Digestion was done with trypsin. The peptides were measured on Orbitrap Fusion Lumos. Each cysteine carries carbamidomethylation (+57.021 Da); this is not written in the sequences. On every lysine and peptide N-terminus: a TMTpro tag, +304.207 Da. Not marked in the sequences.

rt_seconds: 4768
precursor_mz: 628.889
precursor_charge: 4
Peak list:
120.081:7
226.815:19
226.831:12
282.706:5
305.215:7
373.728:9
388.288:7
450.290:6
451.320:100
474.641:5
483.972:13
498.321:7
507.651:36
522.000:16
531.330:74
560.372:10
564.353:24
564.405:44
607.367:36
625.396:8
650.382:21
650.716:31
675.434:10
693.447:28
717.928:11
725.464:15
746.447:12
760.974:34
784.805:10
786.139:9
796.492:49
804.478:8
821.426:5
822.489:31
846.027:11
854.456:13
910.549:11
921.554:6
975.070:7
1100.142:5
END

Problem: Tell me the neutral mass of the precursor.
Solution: Result 2511.527 Da; calc: (m/z − 1.00728) × 4.

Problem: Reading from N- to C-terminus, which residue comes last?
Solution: Residue: lysine (K).

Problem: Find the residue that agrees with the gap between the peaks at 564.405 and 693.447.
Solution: The gap amounts to 129.042; the matching residue is glutamate (E) at residue mass 129.043.

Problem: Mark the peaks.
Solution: 451.320 (y_1 +K), 564.405 (y_2 +L), 282.706 (y_2^2+), 693.447 (y_3 +E), 822.489 (y_4 +E), 921.554 (y_5 +V), 746.447 (b_4), 373.728 (b_4^2+), 625.396 (b_6^2+ +KA), 450.290 (b_7^3+ +V), 483.972 (b_8^3+ +T), 760.974 (b_9^2+ +A), 507.651 (b_9^3+), 796.492 (b_10^2+ +A), 531.330 (b_10^3+), 846.027 (b_11^2+ +V), 564.353 (b_11^3+), 910.549 (b_12^2+ +E), 607.367 (b_12^3+), 975.070 (b_13^2+ +E), 650.382 (b_13^3+), 675.434 (y_3-H2O), 804.478 (y_4-H2O), 305.215 (tag ion), 650.716 (b_13^3+ 13C)

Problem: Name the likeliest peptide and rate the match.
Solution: RGIDKAVTAAVEELK, very strong

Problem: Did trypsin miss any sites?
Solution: 2 skipped, after R1 and K5.